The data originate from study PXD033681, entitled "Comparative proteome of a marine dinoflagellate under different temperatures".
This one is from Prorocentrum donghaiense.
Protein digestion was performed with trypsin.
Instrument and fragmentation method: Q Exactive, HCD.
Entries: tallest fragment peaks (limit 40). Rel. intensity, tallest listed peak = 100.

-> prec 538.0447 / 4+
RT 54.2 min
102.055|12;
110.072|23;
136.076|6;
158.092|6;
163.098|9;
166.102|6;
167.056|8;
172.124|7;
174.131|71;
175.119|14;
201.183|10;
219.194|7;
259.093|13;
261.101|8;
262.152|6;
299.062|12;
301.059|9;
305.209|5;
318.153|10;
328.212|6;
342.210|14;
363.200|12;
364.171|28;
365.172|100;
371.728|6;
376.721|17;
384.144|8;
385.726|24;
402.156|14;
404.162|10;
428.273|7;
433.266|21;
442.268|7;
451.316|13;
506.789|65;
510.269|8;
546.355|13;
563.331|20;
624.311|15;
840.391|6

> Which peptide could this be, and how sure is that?
[iTRAQ8plex]-QIHSIELIASENFTSR
Probability: 0.99

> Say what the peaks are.
175.12 = y1; 262.15 = y2; 363.20 = y3; 510.27 = y4; 624.31 = y5; 840.39 = y7; 433.27 = b1; 546.36 = b2; 342.21 = b3 2+; 385.73 = b4 2+; 442.27 = b5 2+; 506.79 = b6 2+; 563.33 = b7 2+; 158.09 = y1-NH3; 376.72 = b4-H2O 2+; 102.06 = imm. E; 110.07 = imm. H

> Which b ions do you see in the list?
b1, b2, b3, b4, b5, b6 and b7.

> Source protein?
Serine hydroxymethyltransferase (PCOR1329_LOCUS67898, A0ABN9WJA1, Prorocentrum cordatum), residues 31 to 46.